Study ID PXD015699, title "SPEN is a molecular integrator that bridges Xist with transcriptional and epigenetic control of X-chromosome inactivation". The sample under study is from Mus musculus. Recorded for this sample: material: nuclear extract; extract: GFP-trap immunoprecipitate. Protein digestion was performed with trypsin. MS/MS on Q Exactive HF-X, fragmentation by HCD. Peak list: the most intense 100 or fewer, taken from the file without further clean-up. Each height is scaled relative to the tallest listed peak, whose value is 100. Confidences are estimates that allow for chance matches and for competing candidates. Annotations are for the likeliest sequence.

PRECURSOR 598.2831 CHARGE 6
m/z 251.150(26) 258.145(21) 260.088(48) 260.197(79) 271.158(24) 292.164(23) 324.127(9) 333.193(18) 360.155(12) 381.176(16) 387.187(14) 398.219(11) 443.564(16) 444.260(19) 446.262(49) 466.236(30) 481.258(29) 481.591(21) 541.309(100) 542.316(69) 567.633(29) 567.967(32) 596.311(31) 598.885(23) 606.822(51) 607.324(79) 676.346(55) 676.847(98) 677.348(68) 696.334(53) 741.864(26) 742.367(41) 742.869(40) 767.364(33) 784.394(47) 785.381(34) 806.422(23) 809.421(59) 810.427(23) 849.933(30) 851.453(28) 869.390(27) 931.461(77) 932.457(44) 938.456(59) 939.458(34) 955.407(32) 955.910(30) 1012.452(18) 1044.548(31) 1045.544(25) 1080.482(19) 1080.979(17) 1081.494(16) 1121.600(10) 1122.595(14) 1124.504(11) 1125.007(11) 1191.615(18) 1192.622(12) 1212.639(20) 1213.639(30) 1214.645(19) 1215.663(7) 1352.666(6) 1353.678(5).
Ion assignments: {"260.20": "y2 +IK", "446.26": "y4 +GE", "292.16": "y5++ +H", "784.39": "y7 +SN", "931.46": "y8 +F", "466.24": "y8++", "1044.55": "y9 +L", "1191.62": "y10 +F", "596.31": "y10++", "443.56": "y11+++ +H", "481.26": "y12+++ +L", "767.36": "y7-NH3", "260.09": "SGD internal", "324.13": "HGE internal", "398.22": "LHF internal", "481.59": "y12+++ iso1", "932.46": "y8 iso1", "1045.54": "y9 iso1", "1192.62": "y10 iso1"}
Interpretation: M(ox)GCLLKFSGDLDDQTCREDLHFLFSNHGEIK (prob. 90%)
Theoretical neutral mass: 3583.6534 Da; Precursor error: +0.4 ppm; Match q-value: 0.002
Apparently also in the isolation window: LEEERHTLITEMVALNPDFKPPADYKPPATR [z=6] - y4 444.26, y5 541.31, b9 1121.60, y11 1212.64